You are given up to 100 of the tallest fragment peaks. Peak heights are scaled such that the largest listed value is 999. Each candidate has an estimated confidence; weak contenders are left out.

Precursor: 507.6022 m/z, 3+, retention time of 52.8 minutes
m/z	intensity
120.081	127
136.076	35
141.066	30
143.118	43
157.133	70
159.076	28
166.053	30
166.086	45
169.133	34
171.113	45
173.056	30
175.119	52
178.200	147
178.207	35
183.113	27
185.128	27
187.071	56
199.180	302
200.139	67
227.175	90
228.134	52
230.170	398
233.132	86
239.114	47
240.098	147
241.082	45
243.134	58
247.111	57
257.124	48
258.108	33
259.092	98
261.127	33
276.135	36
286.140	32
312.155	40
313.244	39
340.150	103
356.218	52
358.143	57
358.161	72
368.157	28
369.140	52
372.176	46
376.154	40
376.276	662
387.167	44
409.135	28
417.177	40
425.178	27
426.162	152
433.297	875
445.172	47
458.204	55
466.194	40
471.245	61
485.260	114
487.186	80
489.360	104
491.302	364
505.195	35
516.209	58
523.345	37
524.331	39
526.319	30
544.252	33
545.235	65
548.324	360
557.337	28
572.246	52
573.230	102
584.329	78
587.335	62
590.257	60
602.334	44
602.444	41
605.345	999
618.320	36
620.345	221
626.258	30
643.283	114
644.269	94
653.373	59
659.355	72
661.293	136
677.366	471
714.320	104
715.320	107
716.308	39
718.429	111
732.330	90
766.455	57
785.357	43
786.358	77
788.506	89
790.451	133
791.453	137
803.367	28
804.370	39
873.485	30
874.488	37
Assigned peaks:
376.276 → y1+ +K[TMT6plex]
433.297 → y2+ +G
548.324 → y3+ +D
605.345 → y4+ +G
718.429 → y5+ +L
257.124 → b2+ +QQ
590.257 → b5+ +EGF
661.293 → b6+ +A
732.330 → b7+ +A
803.367 → b8+ +A
587.335 → y4-H2O+
239.114 → b2-H2O+
240.098 → b2-NH3+
368.157 → b3-H2O+
369.140 → b3-NH3+
425.178 → b4-H2O+
426.162 → b4-NH3+
572.246 → b5-H2O+
573.230 → b5-NH3+
643.283 → b6-H2O+
644.269 → b6-NH3+
714.320 → b7-H2O+
785.357 → b8-H2O+
143.118 → int. LG-CO
157.133 → int. AL-CO
159.076 → int. EG-CO
171.113 → int. LG
173.056 → int. GD
185.128 → int. AL
187.071 → int. EG
258.108 → int. QE
276.135 → int. GFA
286.140 → int. LGD
120.081 → imm F
230.170 → whole tag
Best hit: QQEGFAAALGDGK[TMT6plex] (secure, 99%)
Modified residues: a TMT 6/10/11-plex tag on K13 | Theoretical neutral mass: 1519.7834 Da | Bonds covered: 9 of 12 | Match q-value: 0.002 | Protein match: Large ribosomal subunit protein bL20m (Mrpl20, Q9CQL4) | Protein positions: 124-136 | Taxon: Mus musculus | Measured neutral mass: 1519.785 Da

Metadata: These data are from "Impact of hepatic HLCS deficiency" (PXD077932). The sample derives from Mus musculus. Experimental condition: run type: fraction series; material: liver; genotype: Hlcs floxed; time: 24 h fasted; tmt mix: eGFP-injected control and iCre-injected Hlcs liver knockout; fraction: 23. The proteins were cleaved with trypsin. Acquisition details: instrument Orbitrap Fusion Lumos, fragmentation HCD.